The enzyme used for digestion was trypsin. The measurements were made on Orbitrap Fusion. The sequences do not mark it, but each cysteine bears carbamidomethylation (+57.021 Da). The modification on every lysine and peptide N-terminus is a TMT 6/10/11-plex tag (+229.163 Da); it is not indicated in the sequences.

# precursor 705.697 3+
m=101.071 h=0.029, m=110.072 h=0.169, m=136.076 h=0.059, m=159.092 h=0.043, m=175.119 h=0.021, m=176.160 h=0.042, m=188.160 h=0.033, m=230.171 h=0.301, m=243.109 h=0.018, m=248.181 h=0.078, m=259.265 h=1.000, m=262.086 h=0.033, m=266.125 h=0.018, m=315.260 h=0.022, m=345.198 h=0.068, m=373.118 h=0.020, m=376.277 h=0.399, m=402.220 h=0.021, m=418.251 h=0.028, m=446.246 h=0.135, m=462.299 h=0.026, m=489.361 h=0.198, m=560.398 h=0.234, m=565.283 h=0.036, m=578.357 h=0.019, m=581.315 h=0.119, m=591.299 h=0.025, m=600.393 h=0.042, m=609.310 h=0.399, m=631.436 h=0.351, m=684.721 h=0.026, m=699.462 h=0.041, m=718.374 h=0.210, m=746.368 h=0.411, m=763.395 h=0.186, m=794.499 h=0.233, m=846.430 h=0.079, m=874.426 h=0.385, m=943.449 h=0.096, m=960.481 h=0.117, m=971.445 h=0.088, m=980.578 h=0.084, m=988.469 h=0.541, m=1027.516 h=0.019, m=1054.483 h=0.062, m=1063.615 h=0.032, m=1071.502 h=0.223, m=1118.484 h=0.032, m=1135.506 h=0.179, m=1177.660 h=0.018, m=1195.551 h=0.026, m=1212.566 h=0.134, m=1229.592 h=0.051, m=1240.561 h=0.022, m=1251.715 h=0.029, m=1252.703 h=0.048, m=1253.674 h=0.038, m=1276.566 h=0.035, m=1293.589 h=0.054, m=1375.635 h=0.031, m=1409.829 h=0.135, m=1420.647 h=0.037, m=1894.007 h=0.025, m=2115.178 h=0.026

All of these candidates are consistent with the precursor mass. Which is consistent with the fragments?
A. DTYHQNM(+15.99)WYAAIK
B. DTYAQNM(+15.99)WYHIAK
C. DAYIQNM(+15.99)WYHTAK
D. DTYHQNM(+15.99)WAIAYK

Choice A, DTYHQNM(+15.99)WYAAIK. Matches among the b and y ions: 13 for A, 6 for B, 3 for C and 10 for D.

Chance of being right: 0.99
Explained peaks: 101.071 = Q immonium | 110.072 = H immonium | 136.076 = Y immonium | 159.092 = W immonium | 230.171 = whole tag | 243.109 = int. QN | 262.086 = int. NM(+15.99) | 266.125 = int. HQ | 345.198 = b1 | 376.277 = y1 | 418.251 = a2 | 446.246 = b2 | 489.361 = y2 | 560.398 = y3 | 581.315 = a3 | 591.299 = b3-H2O | 609.310 = b3 | 631.436 = y4 | 718.374 = a4 | 746.368 = b4 | 794.499 = y5 | 846.430 = a5 | 874.426 = b5 | 960.481 = a6 | 971.445 = b6-NH3 | 980.578 = y6 | 988.469 = b6 | 1063.615 = y7-CH4SO | 1071.502 = b7-CH4SO | 1118.484 = b7-NH3 | 1135.506 = b7 | 1177.660 = y8-CH4SO | 1420.647 = b9-CH4SO